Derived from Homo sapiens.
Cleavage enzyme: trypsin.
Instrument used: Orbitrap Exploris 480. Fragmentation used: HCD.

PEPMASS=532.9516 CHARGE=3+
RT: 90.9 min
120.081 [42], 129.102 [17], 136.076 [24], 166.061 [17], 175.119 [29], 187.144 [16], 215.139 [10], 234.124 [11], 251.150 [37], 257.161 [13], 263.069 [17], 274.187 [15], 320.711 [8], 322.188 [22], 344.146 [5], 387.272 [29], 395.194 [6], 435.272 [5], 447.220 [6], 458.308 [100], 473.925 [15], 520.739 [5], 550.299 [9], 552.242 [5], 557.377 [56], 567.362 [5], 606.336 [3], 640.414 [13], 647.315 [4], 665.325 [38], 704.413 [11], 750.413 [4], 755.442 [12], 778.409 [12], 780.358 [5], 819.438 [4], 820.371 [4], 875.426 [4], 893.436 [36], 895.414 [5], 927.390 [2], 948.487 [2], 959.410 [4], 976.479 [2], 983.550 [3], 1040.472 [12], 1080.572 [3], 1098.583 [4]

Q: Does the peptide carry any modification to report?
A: Yes - oxidation on M9.

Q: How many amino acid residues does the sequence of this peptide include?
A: Number of residues: 14.

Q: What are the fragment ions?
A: 458.308 [y4], 557.377 [y5], 665.325 [b6], 251.150 [b2], 893.436 [b8], 387.272 [y3], 175.119 [y1], 322.188 [b3], 263.069 [int DM[Oxidation]], 274.187 [y2], 640.414 [y6-CH4SO], 257.161 [y2-NH3], 778.409 [b7], 755.442 [y7-CH4SO], 1040.472 [b9], 704.413 [y6], 550.299 [b5], 447.220 [b8 2+], 435.272 [b4], 344.146 [int LDD], 520.739 [b9 2+], 819.438 [y7], 647.315 [b6-H2O], 750.413 [a7], 1098.583 [y10-CH4SO], 875.426 [b8-H2O], 983.550 [y9-CH4SO], 976.479 [b9-CH4SO]

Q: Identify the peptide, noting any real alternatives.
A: IHALDDLDM[Oxidation]VAIVR (99%)

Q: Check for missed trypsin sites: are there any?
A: Zero.

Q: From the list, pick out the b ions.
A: b2, b3, b4, b5, b6, b7, b8 and b9.

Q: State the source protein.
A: X-ray repair cross-complementing protein 5 (XRCC5, P13010), residues 381 to 394.